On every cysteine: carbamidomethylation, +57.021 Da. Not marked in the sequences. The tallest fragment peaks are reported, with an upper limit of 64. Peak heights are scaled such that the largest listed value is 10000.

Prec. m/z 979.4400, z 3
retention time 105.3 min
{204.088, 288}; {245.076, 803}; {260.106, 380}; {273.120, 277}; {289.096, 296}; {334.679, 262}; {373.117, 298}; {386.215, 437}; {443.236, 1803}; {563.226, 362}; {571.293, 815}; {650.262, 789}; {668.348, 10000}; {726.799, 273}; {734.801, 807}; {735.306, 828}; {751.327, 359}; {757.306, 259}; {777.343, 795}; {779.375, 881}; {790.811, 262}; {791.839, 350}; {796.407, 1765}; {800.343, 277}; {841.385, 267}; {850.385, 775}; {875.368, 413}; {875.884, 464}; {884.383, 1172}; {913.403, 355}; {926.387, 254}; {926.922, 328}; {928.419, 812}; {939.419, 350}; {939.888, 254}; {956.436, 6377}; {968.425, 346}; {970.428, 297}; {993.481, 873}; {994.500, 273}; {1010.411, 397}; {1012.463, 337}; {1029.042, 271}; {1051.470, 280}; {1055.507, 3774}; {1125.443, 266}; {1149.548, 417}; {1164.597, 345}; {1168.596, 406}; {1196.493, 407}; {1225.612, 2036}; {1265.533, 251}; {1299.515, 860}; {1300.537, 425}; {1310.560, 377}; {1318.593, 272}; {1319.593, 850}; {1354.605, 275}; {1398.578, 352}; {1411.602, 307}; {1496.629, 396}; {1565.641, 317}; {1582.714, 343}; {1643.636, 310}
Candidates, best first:
#1 LGEPCDQLHVCDASQGLVCQPGAGPGGR selected as M+1: 0.40
#2 LGEPCDQLHVCDASQ[Deamidated]GLVCQPGAGPGGR: 0.35
#3 LGEPCDQ[Deamidated]LHVCDASQGLVCQPGAGPGGR: 0.10
Precursor neutral mass: 2935.298 Da (M+1 peak)
Labelled peaks (first sequence):
mz,ion
260.106,internal VC
273.120,internal SQG
289.096,internal CQ
334.679,y8²⁺
373.117,internal PCD
386.215,y4
443.236,y5
571.293,y7
668.348,y8
779.375,y9-NH3
791.839,b14²⁺
796.407,y9
875.368,b16-H2O²⁺
884.383,b16²⁺
913.403,b8
939.419,y10-NH3
956.436,y10
1055.507,y11
1149.548,b10
1168.596,y12
1225.612,y13
1318.593,y25²⁺
1411.602,y27²⁺
1565.641,b14-NH3

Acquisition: Organism(s): Homo sapiens. The sample: material: saphenous vein tissue; clinical group: varicose vein; extract: 4 M guanidine hydrochloride extract. Proteins were proteolysed with trypsin. The spectra were recorded with HCD fragmentation.